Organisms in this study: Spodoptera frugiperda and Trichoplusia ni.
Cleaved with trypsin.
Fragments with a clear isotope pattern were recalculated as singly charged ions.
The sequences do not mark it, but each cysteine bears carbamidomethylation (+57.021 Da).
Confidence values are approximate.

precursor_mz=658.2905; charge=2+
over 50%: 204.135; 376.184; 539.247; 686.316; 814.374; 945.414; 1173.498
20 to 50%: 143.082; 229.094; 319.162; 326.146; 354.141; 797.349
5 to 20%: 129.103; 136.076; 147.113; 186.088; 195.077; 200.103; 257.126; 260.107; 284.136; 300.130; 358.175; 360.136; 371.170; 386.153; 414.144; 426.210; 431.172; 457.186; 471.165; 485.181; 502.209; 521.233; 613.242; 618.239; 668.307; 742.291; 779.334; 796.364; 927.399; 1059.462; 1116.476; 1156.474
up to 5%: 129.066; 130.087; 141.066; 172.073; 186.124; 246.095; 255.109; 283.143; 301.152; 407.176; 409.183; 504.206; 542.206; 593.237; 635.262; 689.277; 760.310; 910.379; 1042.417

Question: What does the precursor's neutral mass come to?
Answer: The m/z less the proton mass (1.00728), all multiplied by 2, is 1314.566 Da.

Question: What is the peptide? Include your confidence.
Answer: AAGGNMQFYGN[+0.9840]GK
Confidence in the match: very high

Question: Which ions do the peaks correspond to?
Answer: 147.113 [y1], 204.135 [y2], 319.162 [y3], 376.184 [y4], 539.247 [y5], 686.316 [y6], 814.374 [y7], 945.414 [y8], 1059.462 [y9], 1116.476 [y10], 1173.498 [y11], 143.082 [b2], 200.103 [b3], 257.126 [b4], 371.170 [b5], 502.209 [b6], 129.103 [y1-H2O], 130.087 [y1-NH3], 186.124 [y2-H2O], 301.152 [y3-H2O], 358.175 [y4-H2O], 797.349 [y7-NH3], 1156.474 [y11-NH3], 354.141 [b5-NH3], 485.181 [b6-NH3], 613.242 [b7-NH3], 760.310 [b8-NH3], 129.066 [int. AG], 172.073 [int. GN], 186.088 [int. AGG], 229.094 [int. GGN], 260.107 [int. MQ], 300.130 [int. AGGN], 360.136 [int. GGNM], 407.176 [int. MQF], 431.172 [int. GNMQ], 136.076 [Y immonium]